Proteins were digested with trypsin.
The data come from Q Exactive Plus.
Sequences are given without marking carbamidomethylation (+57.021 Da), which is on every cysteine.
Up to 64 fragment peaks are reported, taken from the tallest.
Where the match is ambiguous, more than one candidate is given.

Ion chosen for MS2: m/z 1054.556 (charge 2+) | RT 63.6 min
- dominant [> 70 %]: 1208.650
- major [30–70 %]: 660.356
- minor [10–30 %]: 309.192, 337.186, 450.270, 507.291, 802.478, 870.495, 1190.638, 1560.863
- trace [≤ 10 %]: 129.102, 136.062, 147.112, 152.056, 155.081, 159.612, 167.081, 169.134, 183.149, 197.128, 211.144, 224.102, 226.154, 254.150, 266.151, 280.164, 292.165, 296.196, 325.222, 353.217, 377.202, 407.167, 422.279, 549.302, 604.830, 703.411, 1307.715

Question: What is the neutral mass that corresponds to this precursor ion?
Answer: 2107.097 Da, calculated as (m/z − 1.00728) × 2.

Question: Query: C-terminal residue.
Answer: K, lysine.

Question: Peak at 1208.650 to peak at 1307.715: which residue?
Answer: The gap is 99.065, which matches valine (V), residue mass 99.068.

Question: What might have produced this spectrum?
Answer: GS(ph)PLLGPVVPGPSPIPSVTEK (98%)

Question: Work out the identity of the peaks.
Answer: y1-H2O+ = 129.102; y1+ = 147.112; GP internal = 155.081; PV-CO internal = 169.134; PL-CO internal = 183.149; PV internal = 197.128; PL internal = 211.144; b3-H3PO4+ = 224.102; GPV internal = 254.150; PVV internal = 296.196; b4-H3PO4+ = 337.186; GPVV internal = 353.217; y3+ = 377.202; b5-H3PO4+ = 450.270; b6-H3PO4+ = 507.291; PGPSPI internal = 549.302; y12++ = 604.830; y6+ = 660.356; b8-H3PO4+ = 703.411; b9-H3PO4+ = 802.478; y8+ = 870.495; y12-H2O+ = 1190.638; y12+ = 1208.650; y13+ = 1307.715; y16+ = 1560.863